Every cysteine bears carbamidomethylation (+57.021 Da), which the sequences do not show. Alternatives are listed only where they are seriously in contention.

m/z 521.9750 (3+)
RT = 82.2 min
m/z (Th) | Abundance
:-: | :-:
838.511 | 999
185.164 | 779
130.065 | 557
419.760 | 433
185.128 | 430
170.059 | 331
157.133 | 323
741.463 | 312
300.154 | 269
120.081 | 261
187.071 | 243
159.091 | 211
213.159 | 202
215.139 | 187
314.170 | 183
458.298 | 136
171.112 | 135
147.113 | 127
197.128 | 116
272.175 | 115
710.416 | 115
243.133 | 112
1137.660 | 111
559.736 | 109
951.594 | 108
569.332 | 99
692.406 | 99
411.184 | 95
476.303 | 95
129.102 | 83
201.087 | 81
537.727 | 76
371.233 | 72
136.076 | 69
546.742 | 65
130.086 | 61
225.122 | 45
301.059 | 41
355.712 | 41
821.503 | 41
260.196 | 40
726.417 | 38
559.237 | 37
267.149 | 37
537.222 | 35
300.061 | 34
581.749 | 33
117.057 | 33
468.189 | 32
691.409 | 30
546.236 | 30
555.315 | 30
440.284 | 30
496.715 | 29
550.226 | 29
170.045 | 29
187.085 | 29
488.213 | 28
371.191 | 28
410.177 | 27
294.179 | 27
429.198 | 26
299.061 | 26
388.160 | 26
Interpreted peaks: y1 +K at 147.11; y6 at 741.46; y6^2 at 371.23; y7 +P at 838.51; y7^2 at 419.76; y8 +L at 951.59; y8^2 at 476.30; y10 +GE at 1137.66; y10^2 at 569.33; b2 +LA at 185.13; b3 +E at 314.17; y1-H2O at 129.10; y1-NH3 at 130.09; a2 at 157.13; internal EIG at 300.15; internal AEIG at 371.19; internal EIGE at 429.20; internal PPLRLD at 692.41
Call: LAEIGELPPLRLDK 99%
Calculated mass: 1562.9032 Da | Matched intensity: 44% | Bond coverage: 7 of 13 | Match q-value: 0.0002 | Protein match: Intermembrane lipid transfer protein VPS13 (VPS13, Q07878) | Location: 2501-2514 | Observed mass: 1562.903 Da | Residues whose order the peaks leave open: L1-A2, G5-E6, P9-D13

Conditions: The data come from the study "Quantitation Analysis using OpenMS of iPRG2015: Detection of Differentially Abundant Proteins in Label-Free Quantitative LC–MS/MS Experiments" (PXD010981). Organism of origin: Saccharomyces cerevisiae. Benchmark study testing how statistical analysis affects the detection of differentially abundant proteins in label-free LC-MS/MS. Four samples with a constant yeast tryptic digest background were spiked with six proteins at different known amounts, and each sample was analysed in three acquisitions. This project holds the OpenMS analysis exported to mzTab. Sample conditions: strain: S288c (ATCC 204508); material: tryptic digest of whole cells with spiked-in protein digests; spike-in mixture: sample 1. Proteins were proteolysed with trypsin. Measured on Q Exactive (HCD).